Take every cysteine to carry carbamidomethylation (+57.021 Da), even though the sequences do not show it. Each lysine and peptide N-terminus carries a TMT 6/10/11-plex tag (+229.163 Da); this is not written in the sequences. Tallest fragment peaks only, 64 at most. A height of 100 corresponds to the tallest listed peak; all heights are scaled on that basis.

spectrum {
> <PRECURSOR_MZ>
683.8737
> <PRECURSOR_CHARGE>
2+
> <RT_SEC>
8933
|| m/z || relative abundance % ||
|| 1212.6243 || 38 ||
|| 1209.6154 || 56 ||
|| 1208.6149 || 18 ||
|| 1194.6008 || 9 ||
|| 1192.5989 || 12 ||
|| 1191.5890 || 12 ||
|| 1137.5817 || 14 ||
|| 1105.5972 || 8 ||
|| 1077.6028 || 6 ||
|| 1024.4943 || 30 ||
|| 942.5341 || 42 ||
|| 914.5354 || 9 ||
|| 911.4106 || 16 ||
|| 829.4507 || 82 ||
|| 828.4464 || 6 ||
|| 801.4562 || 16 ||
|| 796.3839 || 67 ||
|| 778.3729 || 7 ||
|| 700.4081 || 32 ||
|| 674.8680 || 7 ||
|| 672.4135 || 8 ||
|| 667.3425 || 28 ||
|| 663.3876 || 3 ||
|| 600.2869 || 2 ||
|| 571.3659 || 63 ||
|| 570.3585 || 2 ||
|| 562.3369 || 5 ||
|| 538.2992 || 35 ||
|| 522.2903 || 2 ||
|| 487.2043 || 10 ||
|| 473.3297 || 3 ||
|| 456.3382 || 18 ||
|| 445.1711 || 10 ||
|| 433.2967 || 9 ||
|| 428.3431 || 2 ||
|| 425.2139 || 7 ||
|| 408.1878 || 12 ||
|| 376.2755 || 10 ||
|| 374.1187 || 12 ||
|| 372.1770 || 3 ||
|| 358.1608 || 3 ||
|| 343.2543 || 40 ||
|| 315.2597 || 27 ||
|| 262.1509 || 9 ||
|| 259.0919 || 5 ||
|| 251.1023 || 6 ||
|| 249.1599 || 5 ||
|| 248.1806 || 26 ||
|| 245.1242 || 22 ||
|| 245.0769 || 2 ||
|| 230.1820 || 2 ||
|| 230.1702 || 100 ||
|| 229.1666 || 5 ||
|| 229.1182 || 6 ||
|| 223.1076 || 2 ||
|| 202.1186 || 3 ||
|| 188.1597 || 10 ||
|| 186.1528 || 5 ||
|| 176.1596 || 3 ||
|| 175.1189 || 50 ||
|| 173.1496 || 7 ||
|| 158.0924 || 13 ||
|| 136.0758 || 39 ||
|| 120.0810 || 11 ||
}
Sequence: LLDEELYSR - 0.99
Modifications: only the fixed ones
Formula: C58[13C]4H100N13[15N]O20
Precursor mass error: -1.1 ppm
Bond coverage: 8 of 8
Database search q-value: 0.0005
Organism: Homo sapiens
Order not shown by the fragments: none
Labelled peaks: 230.17 [intact tag] | 829.45 [b5] | 796.38 [y6] | 571.37 [b3] | 175.12 [y1] | 942.53 [b6] | 343.25 [b1] | 136.08 [Imm-Y] | 538.30 [y4] | 700.41 [b4] | 1024.49 [y8] | 667.34 [y5] | 315.26 [a1] | 245.12 [y2-NH3] | 456.34 [b2] | 911.41 [y7] | 801.46 [a5] | 158.09 [y1-NH3] | 408.19 [y3-NH3] | 374.12 [internal DEE] | 487.20 [internal LDEE] | 262.15 [y2] | 914.54 [a6] | 1105.60 [b7] | 672.41 [a4] | 674.87 [parent-H2O++] | 778.37 [y6-H2O] | 425.21 [y3] | 229.12 [internal LD] | 251.10 [internal YS] | 1077.60 [a7] | 259.09 [internal EE] | 358.16 [internal LDE] | 372.18 [internal EEL] | 428.34 [a2] | 223.11 [internal YS-CO] | 245.08 [internal DE]

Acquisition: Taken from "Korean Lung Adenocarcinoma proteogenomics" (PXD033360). Sample origin: Homo sapiens. The sample: material: lung tissue; clinical group: never-smoker lung adenocarcinoma without EGFR or ALK alteration; extract: tryptic peptides, high-pH reversed-phase fraction, global proteome; fraction: 7. Cleavage enzyme: trypsin. Fragmentation: HCD; instrument: Q Exactive.